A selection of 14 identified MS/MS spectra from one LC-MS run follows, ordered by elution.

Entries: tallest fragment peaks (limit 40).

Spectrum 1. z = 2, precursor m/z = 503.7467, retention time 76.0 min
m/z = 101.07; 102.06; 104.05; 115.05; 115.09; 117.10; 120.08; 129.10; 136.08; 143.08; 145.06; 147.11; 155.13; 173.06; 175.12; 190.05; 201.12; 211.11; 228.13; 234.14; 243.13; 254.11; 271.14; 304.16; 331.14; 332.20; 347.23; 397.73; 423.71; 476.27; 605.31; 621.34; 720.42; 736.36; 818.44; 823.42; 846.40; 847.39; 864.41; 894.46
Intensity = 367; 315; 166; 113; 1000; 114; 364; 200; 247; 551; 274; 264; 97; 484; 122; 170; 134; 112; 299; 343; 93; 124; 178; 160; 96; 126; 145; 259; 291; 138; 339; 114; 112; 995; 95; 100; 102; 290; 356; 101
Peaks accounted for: y1 147.11, y2 234.14, y3 347.23, y4 476.27, y5 605.31, y6 736.36, y7 864.41, b1 143.08, b2 271.14, y1-H2O 129.10, y7-H2O 846.40, y7-NH3 847.39, y7-H2O^2+ 423.71, b2-NH3 254.11, a1 115.09, int. LS 201.12, int. EL 243.13, Imm-Q 101.07, Imm-E 102.06, Imm-M 104.05
Best hit: (+43.01)-VQMEELSK (confidence 0.99)

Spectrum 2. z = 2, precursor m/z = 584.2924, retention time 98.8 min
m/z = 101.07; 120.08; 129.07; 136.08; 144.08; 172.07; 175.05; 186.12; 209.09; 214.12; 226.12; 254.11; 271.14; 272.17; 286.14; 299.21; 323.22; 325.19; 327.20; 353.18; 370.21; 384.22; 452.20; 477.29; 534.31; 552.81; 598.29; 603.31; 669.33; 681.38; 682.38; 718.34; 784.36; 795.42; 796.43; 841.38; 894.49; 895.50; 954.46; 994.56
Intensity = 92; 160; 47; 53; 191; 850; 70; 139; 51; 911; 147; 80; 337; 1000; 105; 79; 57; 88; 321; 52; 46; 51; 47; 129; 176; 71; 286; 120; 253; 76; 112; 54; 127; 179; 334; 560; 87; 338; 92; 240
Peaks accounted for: y2 272.17, y5 598.29, y6 669.33, y7 784.36, y8 841.38, y9 954.46, b2 214.12, b3 327.20, b4 384.22, a2 186.12, a3 299.21, int. LGD 286.14
Best hit: (+43.01)-GLLGDAPNDPR (confidence 0.99)

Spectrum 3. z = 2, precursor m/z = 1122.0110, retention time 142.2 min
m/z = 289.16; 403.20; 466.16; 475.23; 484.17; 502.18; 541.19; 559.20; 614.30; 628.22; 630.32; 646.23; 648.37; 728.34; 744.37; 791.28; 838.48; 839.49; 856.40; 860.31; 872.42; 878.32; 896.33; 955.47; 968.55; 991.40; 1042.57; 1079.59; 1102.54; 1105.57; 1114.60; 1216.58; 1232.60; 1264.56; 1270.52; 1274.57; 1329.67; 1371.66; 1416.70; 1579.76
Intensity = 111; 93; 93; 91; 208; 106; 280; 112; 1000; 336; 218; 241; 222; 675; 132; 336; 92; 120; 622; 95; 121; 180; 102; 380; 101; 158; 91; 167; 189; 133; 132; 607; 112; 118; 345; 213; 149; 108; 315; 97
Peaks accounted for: y2 289.16, y3 403.20, y5 614.30, y6 728.34, y7 856.40, y8 955.47, y9 1102.54, y10 1216.58, y11 1329.67, y12 1416.70, y13 1579.76, b5-NH3 502.18, b6-NH3 559.20, b7-NH3 646.23, b9-NH3 896.33, b12-NH3 1270.52
Best hit: QDSSTGSYSINFVQNPNNNR isolated at M+1 (confidence 0.90)

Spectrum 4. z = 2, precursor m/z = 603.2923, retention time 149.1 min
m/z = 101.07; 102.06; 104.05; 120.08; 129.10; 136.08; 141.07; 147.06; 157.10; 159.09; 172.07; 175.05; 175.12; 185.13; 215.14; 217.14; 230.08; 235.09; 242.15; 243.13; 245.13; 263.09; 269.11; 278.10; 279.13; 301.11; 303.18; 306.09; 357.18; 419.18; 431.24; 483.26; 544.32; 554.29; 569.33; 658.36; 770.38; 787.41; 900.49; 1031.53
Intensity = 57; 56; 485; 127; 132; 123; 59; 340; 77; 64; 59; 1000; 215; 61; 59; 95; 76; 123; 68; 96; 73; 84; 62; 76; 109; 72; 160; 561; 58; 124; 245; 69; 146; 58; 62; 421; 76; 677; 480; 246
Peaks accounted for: y1 175.12, y2 303.18, y3 431.24, y4 544.32, y5 658.36, y6 787.41, y7 900.49, y8 1031.53, b1 175.05, b2 306.09, b3 419.18, y6-NH3 770.38, a1 147.06, a2 278.10, int. LE-CO 215.14, int. ML-CO 217.14, int. LQ 242.15, int. LE 243.13, int. ML 245.13, int. LEN 357.18, Imm-Q 101.07, Imm-E 102.06, Imm-M 104.05
Best hit: (+43.01)-MMLENLQQR (confidence 0.99)

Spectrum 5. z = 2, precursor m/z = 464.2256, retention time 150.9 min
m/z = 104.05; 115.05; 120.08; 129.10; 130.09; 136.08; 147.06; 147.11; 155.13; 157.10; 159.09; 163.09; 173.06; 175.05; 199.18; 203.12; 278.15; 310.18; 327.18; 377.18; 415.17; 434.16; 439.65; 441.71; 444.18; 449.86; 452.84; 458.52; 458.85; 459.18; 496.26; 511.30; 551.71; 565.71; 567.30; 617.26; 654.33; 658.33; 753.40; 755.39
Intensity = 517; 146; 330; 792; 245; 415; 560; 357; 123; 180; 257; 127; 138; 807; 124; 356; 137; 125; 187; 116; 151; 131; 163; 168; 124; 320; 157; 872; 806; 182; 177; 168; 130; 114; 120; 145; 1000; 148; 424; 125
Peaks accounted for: y1 147.11, y2 278.15, y4 496.26, y5 567.30, y6 654.33, y7 753.40, b1 175.05, y1-H2O 129.10, y1-NH3 130.09, a1 147.06, int. SAAF 377.18, Imm-M 104.05, Imm-F 120.08
Best hit: (+43.01)-MVSAAFMK (confidence 0.99)

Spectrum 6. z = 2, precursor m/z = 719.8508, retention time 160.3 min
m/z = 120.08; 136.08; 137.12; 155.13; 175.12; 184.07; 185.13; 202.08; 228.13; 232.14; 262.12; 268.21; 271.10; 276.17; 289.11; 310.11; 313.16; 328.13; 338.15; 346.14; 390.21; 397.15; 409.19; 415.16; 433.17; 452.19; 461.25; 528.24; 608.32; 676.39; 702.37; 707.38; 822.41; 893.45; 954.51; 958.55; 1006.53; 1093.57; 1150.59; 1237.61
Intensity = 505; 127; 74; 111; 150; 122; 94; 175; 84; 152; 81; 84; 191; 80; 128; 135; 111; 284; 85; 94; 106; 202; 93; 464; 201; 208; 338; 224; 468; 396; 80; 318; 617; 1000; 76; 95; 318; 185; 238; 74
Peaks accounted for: y1 175.12, y2 276.17, y3 390.21, y4 461.25, y5 608.32, y6 707.38, y7 822.41, y8 893.45, y9 1006.53, y10 1093.57, y11 1150.59, y12 1237.61, b2 202.08, b3 289.11, b4 346.14, b5 433.17, b2-H2O 184.07, b3-H2O 271.10, b4-H2O 328.13, b5-H2O 415.16, b6-H2O 528.24, int. LA 185.13, Imm-F 120.08
Best hit: (+43.01)-GTSGSLADVFANTR (confidence 0.99)

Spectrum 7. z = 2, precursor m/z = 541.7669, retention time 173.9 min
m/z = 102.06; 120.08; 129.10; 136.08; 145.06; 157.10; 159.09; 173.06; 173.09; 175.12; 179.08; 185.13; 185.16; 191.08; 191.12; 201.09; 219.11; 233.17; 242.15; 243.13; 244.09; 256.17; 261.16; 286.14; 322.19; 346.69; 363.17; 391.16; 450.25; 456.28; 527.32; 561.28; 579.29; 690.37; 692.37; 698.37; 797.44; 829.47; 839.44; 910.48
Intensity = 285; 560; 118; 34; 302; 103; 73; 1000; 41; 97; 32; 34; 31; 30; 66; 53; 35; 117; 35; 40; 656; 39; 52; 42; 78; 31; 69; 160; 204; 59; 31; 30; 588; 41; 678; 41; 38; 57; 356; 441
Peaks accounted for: y1 175.12, y2 322.19, y3 450.25, y4 579.29, y5 692.37, y5^2+ 346.69, y6 839.44, y7 910.48, b1 173.06, b2 244.09, b3 391.16, y4-H2O 561.28, a1 145.06, a3 363.17, int. AF-CO 191.12, int. AF 219.11, int. FL-CO 233.17, int. LE 243.13, int. FL 261.16, Imm-E 102.06, Imm-F 120.08
Best hit: (+43.01)-EAFLEQFR (confidence 0.99)

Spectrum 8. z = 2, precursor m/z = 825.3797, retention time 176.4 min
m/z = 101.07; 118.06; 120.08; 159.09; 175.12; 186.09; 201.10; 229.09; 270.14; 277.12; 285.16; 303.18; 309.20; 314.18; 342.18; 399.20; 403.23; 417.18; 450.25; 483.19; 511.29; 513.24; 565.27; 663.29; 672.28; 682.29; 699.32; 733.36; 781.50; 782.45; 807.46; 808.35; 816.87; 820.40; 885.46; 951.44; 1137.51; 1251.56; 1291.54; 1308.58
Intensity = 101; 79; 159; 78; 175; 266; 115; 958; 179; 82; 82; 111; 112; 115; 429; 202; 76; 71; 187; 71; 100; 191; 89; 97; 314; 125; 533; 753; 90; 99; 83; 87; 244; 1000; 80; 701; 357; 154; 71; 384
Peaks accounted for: y1 175.12, y2 303.18, y3 450.25, y4 565.27, y6 733.36, y7 820.40, y8 951.44, y9 1137.51, y10 1251.56, y11 1308.58, b2 229.09, b3 342.18, b4 399.20, b5 513.24, b6 699.32, b6-NH3 682.29, a2 201.10, a3 314.18, precursor-NH3^2+ 816.87, int. LGN 285.16, Imm-Q 101.07, Imm-F 120.08, Imm-W 159.09
Best hit: (+43.01)-GQLGNWMSPADFQR (confidence 0.99)

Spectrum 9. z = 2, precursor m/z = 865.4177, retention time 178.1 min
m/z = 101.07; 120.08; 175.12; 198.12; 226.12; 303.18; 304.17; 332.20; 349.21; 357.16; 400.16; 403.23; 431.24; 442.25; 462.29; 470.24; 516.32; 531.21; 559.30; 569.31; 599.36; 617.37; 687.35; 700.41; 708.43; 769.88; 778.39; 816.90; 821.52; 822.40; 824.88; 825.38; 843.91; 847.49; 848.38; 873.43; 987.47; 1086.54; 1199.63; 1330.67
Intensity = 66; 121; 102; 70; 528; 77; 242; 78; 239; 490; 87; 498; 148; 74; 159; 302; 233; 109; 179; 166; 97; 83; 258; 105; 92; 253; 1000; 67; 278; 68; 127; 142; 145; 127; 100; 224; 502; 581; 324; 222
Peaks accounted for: y1 175.12, y2 303.18, y3 431.24, y4 559.30, y5 687.35, y6 873.43, y7 987.47, y8 1086.54, y9 1199.63, y10 1330.67, y12^2+ 778.39, b3 400.16, b4 531.21, y12-NH3^2+ 769.88, int. PQ-CO 198.12, int. PQ 226.12, int. PQM 357.16, int. PQMI 470.24, int. PQMIV 569.31, Imm-Q 101.07
Best hit: (+43.01)-MPQMIVNWQQQQR (confidence 0.99)

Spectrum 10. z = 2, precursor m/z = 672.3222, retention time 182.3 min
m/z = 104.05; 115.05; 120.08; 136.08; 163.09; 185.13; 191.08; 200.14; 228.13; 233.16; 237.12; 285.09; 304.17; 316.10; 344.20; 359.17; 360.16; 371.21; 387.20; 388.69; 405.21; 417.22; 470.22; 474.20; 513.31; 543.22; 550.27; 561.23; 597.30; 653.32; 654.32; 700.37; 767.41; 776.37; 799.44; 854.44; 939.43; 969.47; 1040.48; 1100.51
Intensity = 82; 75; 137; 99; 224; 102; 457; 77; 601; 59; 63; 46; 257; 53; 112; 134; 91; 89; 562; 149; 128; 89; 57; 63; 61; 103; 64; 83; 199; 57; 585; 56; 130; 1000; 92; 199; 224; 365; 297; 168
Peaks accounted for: y3 417.22, y6 776.37, y6^2+ 388.69, y7 939.43, y7^2+ 470.22, y8 1040.48, b1 191.08, b2 304.17, b3 405.21, b3-H2O 387.20, b4-H2O 550.27, a1 163.09, int. PFD 360.16, Imm-F 120.08, Imm-Y 136.08
Best hit: (+43.01)-FITYPFDQNR (confidence 0.99)

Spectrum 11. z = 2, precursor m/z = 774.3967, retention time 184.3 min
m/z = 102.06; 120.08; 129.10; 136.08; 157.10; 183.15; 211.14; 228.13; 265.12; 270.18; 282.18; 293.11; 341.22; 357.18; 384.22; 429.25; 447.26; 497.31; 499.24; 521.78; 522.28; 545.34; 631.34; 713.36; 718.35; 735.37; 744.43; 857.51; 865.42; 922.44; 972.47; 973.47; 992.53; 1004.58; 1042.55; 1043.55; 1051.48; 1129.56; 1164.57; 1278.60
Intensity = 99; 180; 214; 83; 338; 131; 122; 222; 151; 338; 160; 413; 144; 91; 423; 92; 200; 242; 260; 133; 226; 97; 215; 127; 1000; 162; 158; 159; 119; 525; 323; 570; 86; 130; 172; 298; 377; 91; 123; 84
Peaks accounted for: y7 718.35, y8 865.42, y9 922.44, y10 1051.48, y11 1164.57, y12 1278.60, b1 157.10, b2 270.18, b3 384.22, b4 497.31, a1 129.10, int. LN 228.13, int. LNL 341.22, int. NLE 357.18, Imm-E 102.06, Imm-F 120.08
Best hit: (+43.01)-LLNLEGFPSGSQSR (confidence 0.99)

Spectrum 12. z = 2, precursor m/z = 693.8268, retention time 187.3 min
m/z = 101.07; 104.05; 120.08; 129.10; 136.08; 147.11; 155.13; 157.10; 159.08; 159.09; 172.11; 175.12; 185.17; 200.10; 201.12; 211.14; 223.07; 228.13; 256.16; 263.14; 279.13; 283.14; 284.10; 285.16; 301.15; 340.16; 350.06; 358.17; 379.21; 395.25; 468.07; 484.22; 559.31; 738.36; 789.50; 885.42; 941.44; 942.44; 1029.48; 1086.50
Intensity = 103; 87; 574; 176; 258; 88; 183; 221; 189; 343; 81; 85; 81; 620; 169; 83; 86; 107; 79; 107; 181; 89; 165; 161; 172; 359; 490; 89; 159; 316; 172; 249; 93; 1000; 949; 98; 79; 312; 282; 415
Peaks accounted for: y1 175.12, y3 379.21, y6 738.36, y7 885.42, y8 942.44, y9 1029.48, y10 1086.50, b2 200.10, b3 301.15, b4 358.17, b3-H2O 283.14, b4-H2O 340.16, b6-H2O 484.22, a2 172.11, int. TG 159.08, int. VT 201.12, Imm-F 120.08
Best hit: (+43.01)-GVTGSGFPFDFGR (confidence 0.99)

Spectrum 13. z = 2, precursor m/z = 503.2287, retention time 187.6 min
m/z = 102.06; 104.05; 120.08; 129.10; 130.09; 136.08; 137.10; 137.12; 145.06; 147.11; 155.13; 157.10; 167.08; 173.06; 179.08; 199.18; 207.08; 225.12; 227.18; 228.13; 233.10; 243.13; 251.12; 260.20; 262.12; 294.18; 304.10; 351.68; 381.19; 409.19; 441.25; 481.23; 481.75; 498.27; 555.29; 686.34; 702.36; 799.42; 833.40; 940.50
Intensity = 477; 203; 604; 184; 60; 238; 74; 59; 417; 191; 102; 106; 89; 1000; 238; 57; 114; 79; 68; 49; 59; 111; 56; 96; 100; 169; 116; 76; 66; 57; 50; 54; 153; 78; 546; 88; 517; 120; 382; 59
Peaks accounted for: y1 147.11, y2 294.18, y3 441.25, y4 498.27, y5 555.29, y6 702.36, y6^2+ 351.68, y7 833.40, b1 173.06, b2 304.10, y1-H2O 129.10, y1-NH3 130.09, a1 145.06, int. FGG 262.12, int. FGGF 409.19, Imm-E 102.06, Imm-M 104.05, Imm-F 120.08
Best hit: (+43.01)-EMFGGFFK (confidence 0.99)

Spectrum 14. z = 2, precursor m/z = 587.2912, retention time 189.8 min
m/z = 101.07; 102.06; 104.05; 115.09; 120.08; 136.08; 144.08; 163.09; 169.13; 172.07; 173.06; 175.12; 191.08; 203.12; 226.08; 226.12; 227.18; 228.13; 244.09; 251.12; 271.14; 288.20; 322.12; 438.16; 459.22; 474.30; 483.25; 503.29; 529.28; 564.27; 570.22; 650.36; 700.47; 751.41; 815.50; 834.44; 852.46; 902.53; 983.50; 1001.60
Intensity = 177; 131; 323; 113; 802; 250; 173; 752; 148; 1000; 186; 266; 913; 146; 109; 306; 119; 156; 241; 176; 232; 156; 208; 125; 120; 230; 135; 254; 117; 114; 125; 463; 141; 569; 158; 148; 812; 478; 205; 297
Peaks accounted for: y1 175.12, y2 288.20, y4 503.29, y5 650.36, y6 751.41, y7 852.46, y8 983.50, b1 191.08, b2 322.12, y7-H2O 834.44, y8-H2O^2+ 483.25, a1 163.09, Imm-Q 101.07, Imm-M 104.05, Imm-F 120.08
Best hit: (+43.01)-FMTTFSQLR (confidence 0.99)

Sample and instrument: Taxon: Homo sapiens. The study asks how loss of mitochondrial DNA affects the whole cell by comparing rho0 cells with their parental osteosarcoma line 143B.TK-. Proteome, phosphoproteome and ubiquitinome were quantified by SILAC with label-swap replicates, so each run holds a mix of both cell lines. Targeted metabolomics by MRM was done alongside. The sample: material: cells; strain: 143B.TK- and its rho0 derivative (mixed); method: SILAC labelling, Q Exactive; silac mix: rho0 cells versus parental 143B.TK- cells. The digestion used trypsin. The spectra were recorded with HCD fragmentation.